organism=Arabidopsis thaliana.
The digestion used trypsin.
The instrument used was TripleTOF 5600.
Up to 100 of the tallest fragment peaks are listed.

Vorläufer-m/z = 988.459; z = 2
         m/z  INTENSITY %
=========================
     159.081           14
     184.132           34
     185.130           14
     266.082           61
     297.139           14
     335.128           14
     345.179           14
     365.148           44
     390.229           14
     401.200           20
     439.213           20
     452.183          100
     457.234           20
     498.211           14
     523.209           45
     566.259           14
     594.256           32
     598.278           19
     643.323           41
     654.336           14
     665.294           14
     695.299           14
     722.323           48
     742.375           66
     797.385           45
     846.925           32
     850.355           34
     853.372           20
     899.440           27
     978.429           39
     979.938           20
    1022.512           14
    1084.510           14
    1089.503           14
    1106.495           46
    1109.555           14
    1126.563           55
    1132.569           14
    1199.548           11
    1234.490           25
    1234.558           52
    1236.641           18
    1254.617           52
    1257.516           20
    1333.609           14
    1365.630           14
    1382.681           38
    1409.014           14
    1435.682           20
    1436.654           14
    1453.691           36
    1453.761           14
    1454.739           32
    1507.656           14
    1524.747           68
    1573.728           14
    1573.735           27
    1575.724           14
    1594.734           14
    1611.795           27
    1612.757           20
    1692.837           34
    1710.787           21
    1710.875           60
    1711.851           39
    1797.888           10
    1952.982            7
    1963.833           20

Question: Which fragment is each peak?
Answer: 452.183 y4, 1524.747 b15, 742.375 b7, 266.082 y2, 1710.875 b17, 1126.563 b10, 1254.617 b11, 1234.558 y12, 722.323 y8, 1106.495 y11, 523.209 y5, 365.148 y3, 978.429 y10, 1382.681 b13, 1453.691 b14, 1692.837 b17-H2O, 594.256 y6, 1611.795 b16, 401.200 b4, 979.938 precursor-NH3^2+, 1435.682 b14-H2O, 345.179 internal-ASVS, 498.211 b5-NH3, 665.294 y7, 1333.609 y13, 1365.630 b13-NH3, 1436.654 b14-NH3, 1575.724 y15, 1594.734 b16-NH3, 1797.888 b18

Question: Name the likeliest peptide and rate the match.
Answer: SLEANQVQQQQGAAASVSC[+57.0215]
Probability: 0.99

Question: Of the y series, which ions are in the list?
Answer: y2, y3, y4, y5, y6, y7, y8, y10, y11, y12, y13 and y15.

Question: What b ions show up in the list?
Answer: b4, b7, b10, b11, b13, b14, b15, b16, b17 and b18.

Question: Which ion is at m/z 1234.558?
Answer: m/z 1234.558 is labelled y12, which refers to the last 12 residues (QQQQGAAASVSC), charge 1+.